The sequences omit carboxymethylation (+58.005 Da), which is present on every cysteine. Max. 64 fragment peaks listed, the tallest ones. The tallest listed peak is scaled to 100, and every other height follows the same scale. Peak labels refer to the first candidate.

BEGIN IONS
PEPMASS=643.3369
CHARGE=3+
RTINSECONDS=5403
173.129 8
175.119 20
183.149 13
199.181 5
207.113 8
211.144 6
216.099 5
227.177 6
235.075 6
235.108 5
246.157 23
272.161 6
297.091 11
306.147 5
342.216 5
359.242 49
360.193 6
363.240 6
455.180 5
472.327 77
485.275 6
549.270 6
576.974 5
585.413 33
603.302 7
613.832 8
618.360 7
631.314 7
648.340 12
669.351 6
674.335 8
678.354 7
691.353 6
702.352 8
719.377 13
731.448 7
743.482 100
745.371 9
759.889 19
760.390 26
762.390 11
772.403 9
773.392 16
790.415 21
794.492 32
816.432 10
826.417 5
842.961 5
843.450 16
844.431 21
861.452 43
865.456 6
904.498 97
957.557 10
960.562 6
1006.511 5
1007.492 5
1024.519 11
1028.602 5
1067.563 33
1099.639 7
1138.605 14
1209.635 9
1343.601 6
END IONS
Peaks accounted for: 175.119 [y1], 246.157 [y2], 359.242 [y3], 472.327 [y4], 585.413 [y5], 743.482 [y7], 904.498 [y8], 1067.563 [y9], 1138.605 [y10], 1209.635 [y11], 485.275 [b5], 648.340 [b6], 719.377 [b7], 790.415 [b8], 861.452 [b9], 1024.519 [b10], 1343.601 [b13], 342.216 [y3-NH3], 363.240 [y7-H2O++], 631.314 [b6-NH3], 702.352 [b7-NH3], 772.403 [b8-H2O], 773.392 [b8-NH3], 844.431 [b9-NH3], 1006.511 [b10-H2O], 1007.492 [b10-NH3], 199.181 [int(LL-CO)], 207.113 [int(YA-CO)], 216.099 [int(TN)], 227.177 [int(LL)], 235.108 [int(YA)], 272.161 [int(GLT)], 306.147 [int(YAA)]
Ranking: {"VGLTNYAAAYCTGLLLAR": "very high"}
Mods: only the fixed ones
Formula: C86H138N22O26S
Monoisotopic mass: 1926.9873 Da
Mass error: +0.8 ppm
Explained intensity: 71%
Backbone bonds with an ion: 12 of 17
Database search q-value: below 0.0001
From protein: Large ribosomal subunit protein uL18 (Rpl5, P47962)
Protein positions: 90-107
Observed mass: 1926.989 Da

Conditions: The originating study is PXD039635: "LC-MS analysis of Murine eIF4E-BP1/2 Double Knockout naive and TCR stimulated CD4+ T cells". Source species: Mus musculus. Recorded for this sample: material: CD4+ T cells. Cleavage enzyme: trypsin. Spectra from Orbitrap Fusion.